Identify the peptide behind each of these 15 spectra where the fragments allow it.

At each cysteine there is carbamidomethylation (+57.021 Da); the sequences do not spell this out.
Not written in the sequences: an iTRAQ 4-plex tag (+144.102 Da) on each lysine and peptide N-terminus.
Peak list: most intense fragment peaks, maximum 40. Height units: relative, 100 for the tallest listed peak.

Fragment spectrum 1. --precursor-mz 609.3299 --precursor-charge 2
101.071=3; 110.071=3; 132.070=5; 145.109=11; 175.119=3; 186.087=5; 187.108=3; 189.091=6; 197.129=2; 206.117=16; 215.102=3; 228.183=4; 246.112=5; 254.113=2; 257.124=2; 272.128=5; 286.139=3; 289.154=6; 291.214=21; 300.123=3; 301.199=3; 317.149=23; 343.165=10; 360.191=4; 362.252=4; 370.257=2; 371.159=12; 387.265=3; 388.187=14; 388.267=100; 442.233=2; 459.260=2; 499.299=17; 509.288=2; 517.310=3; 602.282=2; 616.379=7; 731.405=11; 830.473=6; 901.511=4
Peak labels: -
First choice: none found

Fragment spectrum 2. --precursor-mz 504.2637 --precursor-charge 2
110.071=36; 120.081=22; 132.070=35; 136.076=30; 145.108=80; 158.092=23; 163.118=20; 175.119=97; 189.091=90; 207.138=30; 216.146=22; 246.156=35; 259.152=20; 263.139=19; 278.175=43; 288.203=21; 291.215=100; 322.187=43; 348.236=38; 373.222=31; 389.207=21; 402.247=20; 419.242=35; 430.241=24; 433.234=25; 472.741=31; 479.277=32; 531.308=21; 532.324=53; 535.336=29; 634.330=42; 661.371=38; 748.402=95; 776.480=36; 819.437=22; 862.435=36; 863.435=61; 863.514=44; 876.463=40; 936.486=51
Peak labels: -
First choice: not identified

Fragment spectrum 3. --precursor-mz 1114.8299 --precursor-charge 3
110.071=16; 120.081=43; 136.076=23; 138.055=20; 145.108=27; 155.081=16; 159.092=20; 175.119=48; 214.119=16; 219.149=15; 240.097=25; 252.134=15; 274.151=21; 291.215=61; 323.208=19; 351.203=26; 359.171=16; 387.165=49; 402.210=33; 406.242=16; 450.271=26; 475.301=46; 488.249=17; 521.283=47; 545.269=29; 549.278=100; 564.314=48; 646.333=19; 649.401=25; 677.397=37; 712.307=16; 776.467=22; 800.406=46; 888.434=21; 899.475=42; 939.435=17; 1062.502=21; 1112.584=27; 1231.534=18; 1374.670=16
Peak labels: -
First choice: no peptide assigned

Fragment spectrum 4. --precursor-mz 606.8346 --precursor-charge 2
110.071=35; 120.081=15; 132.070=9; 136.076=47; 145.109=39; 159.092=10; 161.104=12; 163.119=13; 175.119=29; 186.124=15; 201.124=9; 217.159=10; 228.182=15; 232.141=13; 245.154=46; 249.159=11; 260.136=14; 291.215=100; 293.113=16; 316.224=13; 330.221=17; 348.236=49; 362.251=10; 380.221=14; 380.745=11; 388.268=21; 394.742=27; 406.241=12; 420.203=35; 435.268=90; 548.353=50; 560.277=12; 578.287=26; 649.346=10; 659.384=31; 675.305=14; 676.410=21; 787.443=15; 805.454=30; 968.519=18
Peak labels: -
First choice: unidentified

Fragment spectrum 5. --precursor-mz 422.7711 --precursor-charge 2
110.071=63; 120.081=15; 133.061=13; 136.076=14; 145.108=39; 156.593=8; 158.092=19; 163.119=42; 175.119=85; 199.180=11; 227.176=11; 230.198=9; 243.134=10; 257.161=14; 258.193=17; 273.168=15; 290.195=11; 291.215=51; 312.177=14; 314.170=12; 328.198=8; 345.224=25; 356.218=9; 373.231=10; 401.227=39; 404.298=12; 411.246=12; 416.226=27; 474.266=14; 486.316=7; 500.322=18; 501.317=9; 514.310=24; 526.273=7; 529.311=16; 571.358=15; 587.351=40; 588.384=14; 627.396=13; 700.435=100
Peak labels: -
First choice: no peptide assigned

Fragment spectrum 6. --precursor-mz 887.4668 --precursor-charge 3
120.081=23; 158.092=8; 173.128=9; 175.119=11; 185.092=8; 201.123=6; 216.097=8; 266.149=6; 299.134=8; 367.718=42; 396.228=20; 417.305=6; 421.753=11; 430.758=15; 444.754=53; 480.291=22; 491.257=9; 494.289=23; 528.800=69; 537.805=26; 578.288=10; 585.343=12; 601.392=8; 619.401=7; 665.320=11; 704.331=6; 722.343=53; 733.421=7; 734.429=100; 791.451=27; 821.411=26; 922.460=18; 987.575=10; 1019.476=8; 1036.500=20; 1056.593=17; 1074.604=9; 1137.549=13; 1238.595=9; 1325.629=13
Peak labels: -
First choice: no reliable match

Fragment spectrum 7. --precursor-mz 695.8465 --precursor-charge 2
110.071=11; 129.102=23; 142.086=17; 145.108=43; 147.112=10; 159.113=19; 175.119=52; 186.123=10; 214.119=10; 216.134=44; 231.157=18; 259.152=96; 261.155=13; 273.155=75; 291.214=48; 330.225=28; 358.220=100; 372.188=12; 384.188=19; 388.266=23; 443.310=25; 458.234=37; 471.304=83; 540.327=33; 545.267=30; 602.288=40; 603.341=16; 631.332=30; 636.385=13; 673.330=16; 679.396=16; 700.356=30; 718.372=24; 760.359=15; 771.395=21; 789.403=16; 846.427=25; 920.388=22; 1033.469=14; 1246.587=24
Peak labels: y1 175.119 | y4 458.234 | y5 545.267 | y6 602.288 | y7 673.330 | b5 718.372 | b6 789.403 | b7 846.427 | b5-H2O 700.356 | b6-H2O 771.395 | tag ion 145.108
First choice: LTEETAGSPGER
Est. probability: 75%

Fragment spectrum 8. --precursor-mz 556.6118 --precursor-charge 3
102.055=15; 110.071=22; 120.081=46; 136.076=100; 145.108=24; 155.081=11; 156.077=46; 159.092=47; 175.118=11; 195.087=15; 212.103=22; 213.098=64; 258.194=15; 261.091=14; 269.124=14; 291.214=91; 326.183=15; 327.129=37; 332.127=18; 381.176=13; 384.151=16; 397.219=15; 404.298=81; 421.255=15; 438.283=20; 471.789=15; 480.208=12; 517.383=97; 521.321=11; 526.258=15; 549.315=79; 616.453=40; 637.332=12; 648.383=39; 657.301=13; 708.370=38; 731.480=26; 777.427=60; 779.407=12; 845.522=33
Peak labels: -
First choice: unassigned

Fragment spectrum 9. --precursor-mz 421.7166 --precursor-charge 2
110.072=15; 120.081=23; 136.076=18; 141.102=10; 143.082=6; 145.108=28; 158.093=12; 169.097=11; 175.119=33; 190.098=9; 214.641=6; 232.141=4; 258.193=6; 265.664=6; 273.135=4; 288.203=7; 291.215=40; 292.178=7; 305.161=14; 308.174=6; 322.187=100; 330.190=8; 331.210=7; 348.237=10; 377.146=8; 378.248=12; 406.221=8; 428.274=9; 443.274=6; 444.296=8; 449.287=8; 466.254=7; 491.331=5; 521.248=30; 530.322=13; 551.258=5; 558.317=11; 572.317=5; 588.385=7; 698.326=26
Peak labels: -
First choice: no confident match

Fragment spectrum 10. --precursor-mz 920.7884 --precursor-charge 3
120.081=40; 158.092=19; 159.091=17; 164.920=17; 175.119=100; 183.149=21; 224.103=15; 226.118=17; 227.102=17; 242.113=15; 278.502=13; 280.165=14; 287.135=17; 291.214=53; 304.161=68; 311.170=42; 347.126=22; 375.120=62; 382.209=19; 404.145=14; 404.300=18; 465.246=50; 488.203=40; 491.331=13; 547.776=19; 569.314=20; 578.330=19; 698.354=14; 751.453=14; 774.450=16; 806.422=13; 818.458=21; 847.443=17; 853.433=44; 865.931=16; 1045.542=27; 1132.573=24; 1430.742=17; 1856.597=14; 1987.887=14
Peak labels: -
First choice: no reliable match

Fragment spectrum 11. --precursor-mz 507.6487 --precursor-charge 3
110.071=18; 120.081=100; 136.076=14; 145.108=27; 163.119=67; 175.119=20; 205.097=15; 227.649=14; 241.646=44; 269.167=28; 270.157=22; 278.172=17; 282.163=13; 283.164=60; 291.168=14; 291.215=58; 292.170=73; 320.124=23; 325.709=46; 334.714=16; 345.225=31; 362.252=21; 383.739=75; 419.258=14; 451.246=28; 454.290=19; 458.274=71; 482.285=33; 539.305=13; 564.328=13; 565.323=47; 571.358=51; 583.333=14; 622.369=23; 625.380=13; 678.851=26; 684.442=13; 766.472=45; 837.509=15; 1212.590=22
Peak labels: -
First choice: unassigned

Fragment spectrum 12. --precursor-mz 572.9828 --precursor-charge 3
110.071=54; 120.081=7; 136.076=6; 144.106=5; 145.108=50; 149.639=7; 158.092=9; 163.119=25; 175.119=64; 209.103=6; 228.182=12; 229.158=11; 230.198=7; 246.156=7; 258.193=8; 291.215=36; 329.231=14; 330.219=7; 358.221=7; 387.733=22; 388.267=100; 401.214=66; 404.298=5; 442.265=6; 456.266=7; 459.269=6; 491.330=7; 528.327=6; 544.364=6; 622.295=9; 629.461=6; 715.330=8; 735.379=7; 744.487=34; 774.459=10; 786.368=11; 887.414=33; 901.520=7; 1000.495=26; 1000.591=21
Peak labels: y1 175.119 | y6 735.379 | y9 1000.495 | b1 246.156 | b5 774.459 | b5 2+ 387.733 | b6 2+ 456.266 | y1-NH3 158.092 | H immonium 110.071 | F immonium 120.081 | tag ion 145.108
First choice: TQKAGHAALNFDR
Est. probability: 75%

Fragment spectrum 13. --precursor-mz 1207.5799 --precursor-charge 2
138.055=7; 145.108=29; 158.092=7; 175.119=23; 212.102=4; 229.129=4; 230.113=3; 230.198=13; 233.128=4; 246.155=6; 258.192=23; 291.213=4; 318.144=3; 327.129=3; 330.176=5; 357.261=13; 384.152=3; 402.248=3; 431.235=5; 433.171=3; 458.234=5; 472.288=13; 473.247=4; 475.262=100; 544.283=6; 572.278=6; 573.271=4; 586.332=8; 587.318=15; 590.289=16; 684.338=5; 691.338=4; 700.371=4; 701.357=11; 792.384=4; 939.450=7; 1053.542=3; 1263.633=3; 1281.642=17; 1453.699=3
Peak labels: -
First choice: none found

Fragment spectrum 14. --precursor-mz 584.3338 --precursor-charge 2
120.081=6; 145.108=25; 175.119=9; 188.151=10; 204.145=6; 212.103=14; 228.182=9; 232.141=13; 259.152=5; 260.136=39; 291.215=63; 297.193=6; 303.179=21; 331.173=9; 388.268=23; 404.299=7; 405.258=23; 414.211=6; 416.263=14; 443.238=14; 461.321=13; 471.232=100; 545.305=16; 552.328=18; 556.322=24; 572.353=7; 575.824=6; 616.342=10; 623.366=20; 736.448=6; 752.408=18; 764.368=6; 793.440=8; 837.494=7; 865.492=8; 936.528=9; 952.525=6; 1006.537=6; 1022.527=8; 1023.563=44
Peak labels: y1 291.215 | y2 405.258 | y3 552.328 | y4 623.366 | y5 752.408 | y6 865.492 | y7 936.528 | b1 232.141 | b2 303.179 | b3 416.263 | b4 545.305 | b5 616.342 | a1 204.145 | a3 388.268 | prec-NH3 2+ 575.824 | F immonium 120.081 | tag ion 145.108
First choice: SAIEAFNK
Est. probability: 95%

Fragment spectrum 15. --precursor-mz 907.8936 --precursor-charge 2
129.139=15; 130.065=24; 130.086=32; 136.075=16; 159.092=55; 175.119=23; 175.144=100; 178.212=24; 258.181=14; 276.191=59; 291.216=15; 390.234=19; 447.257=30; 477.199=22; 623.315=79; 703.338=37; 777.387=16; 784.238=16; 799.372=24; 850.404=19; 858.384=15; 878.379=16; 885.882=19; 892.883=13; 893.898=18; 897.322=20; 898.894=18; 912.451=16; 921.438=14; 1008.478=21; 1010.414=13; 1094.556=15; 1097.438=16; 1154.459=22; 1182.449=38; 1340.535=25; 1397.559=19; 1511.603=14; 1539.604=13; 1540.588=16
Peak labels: -
First choice: no reliable match

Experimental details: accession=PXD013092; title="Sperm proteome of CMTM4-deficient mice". In terms of species, the sample is from Mus musculus. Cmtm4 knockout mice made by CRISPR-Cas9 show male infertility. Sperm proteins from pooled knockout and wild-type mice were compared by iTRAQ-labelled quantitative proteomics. Sample details: material: sperm; itraq mix: Cmtm4 knockout and wild type. The peptides come from proteins digested with trypsin. Measured on Q Exactive.